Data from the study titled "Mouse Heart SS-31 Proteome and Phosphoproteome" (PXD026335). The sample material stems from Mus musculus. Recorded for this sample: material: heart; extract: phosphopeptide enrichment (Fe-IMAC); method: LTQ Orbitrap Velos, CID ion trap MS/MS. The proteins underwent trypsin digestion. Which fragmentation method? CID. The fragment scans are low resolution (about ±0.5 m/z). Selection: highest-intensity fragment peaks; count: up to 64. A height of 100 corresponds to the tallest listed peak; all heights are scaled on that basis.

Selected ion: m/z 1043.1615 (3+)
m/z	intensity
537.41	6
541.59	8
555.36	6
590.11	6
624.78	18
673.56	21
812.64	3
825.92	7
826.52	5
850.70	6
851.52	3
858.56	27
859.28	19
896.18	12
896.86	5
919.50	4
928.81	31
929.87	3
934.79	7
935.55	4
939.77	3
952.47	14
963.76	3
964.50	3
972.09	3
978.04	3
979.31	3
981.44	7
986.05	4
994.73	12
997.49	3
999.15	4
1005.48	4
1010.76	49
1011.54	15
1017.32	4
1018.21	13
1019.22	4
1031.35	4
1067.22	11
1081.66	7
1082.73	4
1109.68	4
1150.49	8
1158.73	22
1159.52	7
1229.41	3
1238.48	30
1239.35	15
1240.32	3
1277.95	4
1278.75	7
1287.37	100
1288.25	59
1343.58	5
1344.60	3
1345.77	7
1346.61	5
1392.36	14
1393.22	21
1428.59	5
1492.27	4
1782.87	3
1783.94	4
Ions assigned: 1081.66 y10, 1345.77 y12, 850.70 y16^2, 934.79 y18^2, 1018.21 y19^2, 1158.73 y22^2, 1287.37 y24^2, 858.56 y24^3, 896.18 y25^3, 1392.36 y26^2, 928.81 y26^3, 952.47 y27^3, 555.36 b6, 1428.59 b14, 1782.87 b18, 1150.49 y11-H3PO4, 1109.68 y22-H3PO4^2, 624.78 y11^2 or y12-H3PO4^2, 1238.48 y23^2 or y24-H3PO4^2, 1010.76 precursor-H3PO4^3, 1082.73 y10+i
First choice: VSSAPIPC(cam)PSPS(ph)PAPSAVPS(ph)PPKNVAAEQK
Confidence in the match: 60%
Alternative assignments: VSSAPIPC(cam)PS(ph)PSPAPSAVPS(ph)PPKNVAAEQK, 35%
The peaks do not settle the modification site.
Protein's organism: Mus musculus | Observed mass: 3126.463 Da